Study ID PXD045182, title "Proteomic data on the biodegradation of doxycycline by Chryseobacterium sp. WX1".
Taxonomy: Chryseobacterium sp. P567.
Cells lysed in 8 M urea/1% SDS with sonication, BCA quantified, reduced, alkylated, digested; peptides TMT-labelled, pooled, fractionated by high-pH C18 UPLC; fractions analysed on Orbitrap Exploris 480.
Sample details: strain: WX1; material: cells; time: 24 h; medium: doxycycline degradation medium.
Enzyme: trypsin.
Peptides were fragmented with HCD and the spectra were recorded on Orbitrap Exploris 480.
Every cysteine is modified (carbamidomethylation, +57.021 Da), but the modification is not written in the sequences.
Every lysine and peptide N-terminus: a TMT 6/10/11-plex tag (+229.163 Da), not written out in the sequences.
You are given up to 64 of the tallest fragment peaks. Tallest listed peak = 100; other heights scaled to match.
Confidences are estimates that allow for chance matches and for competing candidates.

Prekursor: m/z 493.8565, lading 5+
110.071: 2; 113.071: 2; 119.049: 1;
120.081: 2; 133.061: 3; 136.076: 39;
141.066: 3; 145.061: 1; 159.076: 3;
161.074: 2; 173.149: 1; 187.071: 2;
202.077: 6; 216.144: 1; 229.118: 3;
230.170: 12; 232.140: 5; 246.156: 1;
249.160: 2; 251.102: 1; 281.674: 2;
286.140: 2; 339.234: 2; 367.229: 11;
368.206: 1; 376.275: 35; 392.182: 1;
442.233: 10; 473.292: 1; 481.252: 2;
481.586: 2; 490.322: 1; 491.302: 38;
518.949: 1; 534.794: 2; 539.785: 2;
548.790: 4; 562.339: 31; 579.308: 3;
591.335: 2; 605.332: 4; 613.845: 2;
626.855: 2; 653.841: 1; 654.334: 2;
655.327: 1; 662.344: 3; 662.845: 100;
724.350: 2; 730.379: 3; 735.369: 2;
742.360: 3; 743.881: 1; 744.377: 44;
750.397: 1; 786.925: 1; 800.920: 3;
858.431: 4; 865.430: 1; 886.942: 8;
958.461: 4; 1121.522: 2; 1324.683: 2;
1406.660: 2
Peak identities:
  376.28 y1
  491.30 y2
  246.16 y2(2+)
  562.34 y3
  281.67 y3(2+)
  750.40 y5
  865.43 y6
  367.23 b1
  579.31 b3
  368.21 b4(2+)
  548.79 b7(2+)
  605.33 b8(2+)
  1324.68 b9
  662.85 b9(2+)
  442.23 b9(3+)
  744.38 b10(2+)
  800.92 b11(2+)
  858.43 b12(2+)
  886.94 b13(2+)
  473.29 y2-18
  481.25 y7-17(2+)
  539.79 b7-18(2+)
  653.84 b9-18(2+)
  654.33 b9-17(2+)
  735.37 b10-18(2+)
  339.23 a1
  159.08 int. AD-28
  187.07 int. AD
  229.12 int. LD
  286.14 int. IN[Deamidated]G
  392.18 int. LDY
  110.07 Imm-H
  136.08 Imm-Y
  230.17 whole tag
Match: HPDRPYTLDYIN[Deamidated]GMADK, secure, 99%
Elemental formula: C104[13C]8H171N25[15N]2O33S
Calculated monoisotopic mass: 2464.2462 Da
Precursor mass error: -0.0 ppm
Bond coverage: 13 of 16
Source protein: Acetyl-coenzyme A carboxylase carboxyl transferase subunit alpha (accA, A0A411DHZ3)
Position in protein: 64-80